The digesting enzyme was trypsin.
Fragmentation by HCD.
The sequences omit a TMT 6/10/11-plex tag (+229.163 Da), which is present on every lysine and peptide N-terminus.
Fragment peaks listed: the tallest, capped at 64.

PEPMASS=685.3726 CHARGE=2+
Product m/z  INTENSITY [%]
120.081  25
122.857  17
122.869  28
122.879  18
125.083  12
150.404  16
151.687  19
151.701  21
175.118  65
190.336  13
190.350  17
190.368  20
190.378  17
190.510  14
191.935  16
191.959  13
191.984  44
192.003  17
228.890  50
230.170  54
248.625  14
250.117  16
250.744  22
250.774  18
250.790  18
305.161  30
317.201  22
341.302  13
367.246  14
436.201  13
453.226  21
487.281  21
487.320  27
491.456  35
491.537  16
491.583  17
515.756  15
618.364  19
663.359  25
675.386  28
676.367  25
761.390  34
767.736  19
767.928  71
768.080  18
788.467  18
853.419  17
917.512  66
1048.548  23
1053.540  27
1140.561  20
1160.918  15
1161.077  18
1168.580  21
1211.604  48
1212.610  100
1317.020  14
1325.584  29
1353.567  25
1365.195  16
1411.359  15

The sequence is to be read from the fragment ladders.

With m/z 685.3726 and charge 2+, the precursor has a neutral mass of 1368.731 Da.

y-ion ladder, read starting at the C-terminus, from H2O plus a proton (19.018):
y1 175.118: +156.100 = R
y3 453.226: +278.108 = a gap that may be D + Y, or F + M (this step gives no order)
y 853.419: +400.193 = a gap (residues unknown)
y 1053.540: +200.121 = a gap that may be L/I + S, or T + V (this step gives no order)
From: last y ion; to: whole peptide (MH+); difference: 316.20 = S with the terminal +229.16

Reading the b ions from the N-terminus, with a proton (1.007) as the start:
b1 317.201: +316.194 = S with the terminal +229.16
b 618.364: +301.163 = a gap (residues unknown)
b 675.386: +57.022 = G
b 788.467: +113.081 = L/I
b 917.512: +129.045 = E
b 1048.548: +131.036 = M
The last b ion falls 303.18 short of MH+ minus water, which corresponds to a gap that may be F + R (this step gives no order)

From b 618.364, y 853.419 and the neutral mass: 101.04 = T
From b 1048.548, y 175.118 and the neutral mass: 147.08 = F

Reading, N- to C-terminus: S[gap 200.121]TGLEMFR (unresolved stretches are given as masses). L stands for leucine or isoleucine, which have the same mass.

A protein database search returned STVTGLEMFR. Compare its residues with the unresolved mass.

Gap 200.121 -> TV (200.116)
The peptide's calculated mass is 1368.727 Da.

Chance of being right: 99%
Assignments:
120.081 imm(F)
175.118 y1
230.170 intact tag
305.161 y2-NH3
317.201 b1
436.201 y3-NH3
453.226 y3
618.364 b4
675.386 b5
676.367 precursor-H2O++
788.467 b6
853.419 y7
917.512 b7
1048.548 b8
1053.540 y9